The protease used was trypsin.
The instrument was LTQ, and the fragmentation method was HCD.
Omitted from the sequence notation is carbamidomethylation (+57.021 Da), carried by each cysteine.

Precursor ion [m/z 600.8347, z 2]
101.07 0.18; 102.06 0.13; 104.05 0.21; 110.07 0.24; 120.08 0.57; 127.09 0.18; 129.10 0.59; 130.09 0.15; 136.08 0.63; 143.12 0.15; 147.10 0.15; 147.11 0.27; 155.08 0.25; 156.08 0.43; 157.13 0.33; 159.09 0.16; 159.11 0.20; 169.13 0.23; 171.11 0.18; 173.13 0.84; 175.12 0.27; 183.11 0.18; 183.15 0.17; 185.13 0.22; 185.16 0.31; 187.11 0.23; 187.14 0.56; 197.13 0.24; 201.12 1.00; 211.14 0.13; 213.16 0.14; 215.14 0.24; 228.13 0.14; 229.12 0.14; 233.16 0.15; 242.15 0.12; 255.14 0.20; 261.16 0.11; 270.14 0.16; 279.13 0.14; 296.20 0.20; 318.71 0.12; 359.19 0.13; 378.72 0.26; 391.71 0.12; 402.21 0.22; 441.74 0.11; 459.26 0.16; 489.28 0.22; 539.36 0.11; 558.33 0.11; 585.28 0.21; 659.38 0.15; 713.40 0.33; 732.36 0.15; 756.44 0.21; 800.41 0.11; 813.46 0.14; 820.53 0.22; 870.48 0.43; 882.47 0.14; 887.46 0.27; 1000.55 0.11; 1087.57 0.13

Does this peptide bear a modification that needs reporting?
Modifications to report: none.

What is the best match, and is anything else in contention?
ISISSPTIFVH, high, 99%

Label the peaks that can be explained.
110.07 [imm. H], 120.08 [imm. F], 156.08 [y1], 173.13 [a2], 183.11 [b2-18], 201.12 [b2], 255.14 [y2], 296.20 [b3-18], 391.71 [y7-18^2], 459.26 [int PTIF], 558.33 [int PTIFV], 713.40 [y6], 887.46 [y8], 1000.55 [y9], 1087.57 [y10]

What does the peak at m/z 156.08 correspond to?
The ion y1 gives the peak at m/z 156.08; it corresponds to the last residue (H), charge 1+.

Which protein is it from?
Tricyclene synthase, chloroplastic (TPS10, Q9ZUH4), residues 438 to 448; it is shared, with other genes numbering 4.